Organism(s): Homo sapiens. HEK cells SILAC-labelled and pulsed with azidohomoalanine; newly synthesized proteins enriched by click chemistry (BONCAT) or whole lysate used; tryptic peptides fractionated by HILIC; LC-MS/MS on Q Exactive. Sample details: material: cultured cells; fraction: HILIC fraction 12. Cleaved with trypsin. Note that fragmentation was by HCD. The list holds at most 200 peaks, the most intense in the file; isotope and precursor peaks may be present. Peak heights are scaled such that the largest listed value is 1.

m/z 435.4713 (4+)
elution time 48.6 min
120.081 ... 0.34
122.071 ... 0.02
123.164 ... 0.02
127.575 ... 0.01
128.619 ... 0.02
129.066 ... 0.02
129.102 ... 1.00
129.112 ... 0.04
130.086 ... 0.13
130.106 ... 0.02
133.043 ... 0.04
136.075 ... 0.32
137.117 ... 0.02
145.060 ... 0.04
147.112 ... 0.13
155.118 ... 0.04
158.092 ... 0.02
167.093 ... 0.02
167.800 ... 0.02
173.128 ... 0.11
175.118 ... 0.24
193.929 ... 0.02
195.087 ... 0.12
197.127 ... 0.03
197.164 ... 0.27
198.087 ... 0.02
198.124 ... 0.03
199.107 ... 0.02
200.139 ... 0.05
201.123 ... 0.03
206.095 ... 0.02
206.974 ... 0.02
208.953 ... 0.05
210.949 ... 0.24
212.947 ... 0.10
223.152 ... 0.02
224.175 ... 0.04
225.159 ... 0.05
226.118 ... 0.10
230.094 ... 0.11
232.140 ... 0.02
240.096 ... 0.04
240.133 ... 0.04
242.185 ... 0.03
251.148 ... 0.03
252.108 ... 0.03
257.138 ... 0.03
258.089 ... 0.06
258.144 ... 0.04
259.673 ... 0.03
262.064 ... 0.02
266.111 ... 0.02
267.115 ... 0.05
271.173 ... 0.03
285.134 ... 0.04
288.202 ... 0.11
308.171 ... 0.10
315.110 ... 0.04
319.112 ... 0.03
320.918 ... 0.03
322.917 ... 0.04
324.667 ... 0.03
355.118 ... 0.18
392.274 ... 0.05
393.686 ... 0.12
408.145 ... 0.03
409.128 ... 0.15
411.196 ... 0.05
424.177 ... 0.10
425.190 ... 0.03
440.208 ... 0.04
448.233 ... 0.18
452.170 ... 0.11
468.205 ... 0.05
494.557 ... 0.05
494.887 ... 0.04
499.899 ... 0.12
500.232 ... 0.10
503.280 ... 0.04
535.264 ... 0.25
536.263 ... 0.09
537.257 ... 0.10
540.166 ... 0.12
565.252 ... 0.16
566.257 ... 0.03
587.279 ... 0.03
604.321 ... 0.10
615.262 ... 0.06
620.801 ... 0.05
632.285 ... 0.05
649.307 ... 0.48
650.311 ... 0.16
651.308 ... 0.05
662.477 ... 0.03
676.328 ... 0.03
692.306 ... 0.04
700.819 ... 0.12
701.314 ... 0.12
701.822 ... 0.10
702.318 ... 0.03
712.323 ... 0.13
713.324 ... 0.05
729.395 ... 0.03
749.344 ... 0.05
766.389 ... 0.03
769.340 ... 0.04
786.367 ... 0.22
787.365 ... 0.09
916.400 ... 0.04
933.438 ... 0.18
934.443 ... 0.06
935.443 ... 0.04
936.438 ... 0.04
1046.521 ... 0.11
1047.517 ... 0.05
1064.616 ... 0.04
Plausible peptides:
#1 KLPC(+57.02)GHLFHNSC(+57.02)LR | 0.99
Mods: carbamidomethylation on C4 and carbamidomethylation on C12; Formula: C75H119N25O19S2; Precursor mass error: +0.3 ppm; Intensity explained: 49%; Bond coverage: 11 of 13; Species: Homo sapiens; Order not shown by the fragments: K1-L2, G5-H6
Assignments:
175.12,y1
288.20,y2
448.23,y3
535.26,y4
649.31,y5
786.37,y6
393.69,y6(2+)
933.44,y7
1046.52,y8
620.80,y10(2+)
700.82,y11(2+)
749.34,y12(2+)
499.90,y12(3+)
242.19,b2
158.09,y1-NH3
271.17,y2-NH3
632.29,y5-NH3
769.34,y6-NH3
916.40,y7-NH3
692.31,y11-NH3(2+)
224.18,b2-H2O
225.16,b2-NH3
676.33,b6-NH3
308.17,internal-GHL
315.11,internal-PC(+57.02)G
355.12,internal-C(+57.02)GH
452.17,internal-PC(+57.02)GH
468.21,internal-C(+57.02)GHL
565.25,internal-PC(+57.02)GHL
712.32,internal-PC(+57.02)GHLF
120.08,Imm-F
129.11,Imm-R
133.04,Imm-C(cam)
500.23,y12(3+)+i
536.26,y4+i
566.26,internal-PC(+57.02)GHL+i
650.31,y5+i
701.31,y11(2+)+i
701.82,y11(2+)+2i
702.32,y11(2+)+3i
713.32,internal-PC(+57.02)GHLF+i
787.37,y6+i
934.44,y7+i
935.44,y7+2i
936.44,y7+3i
1047.52,y8+i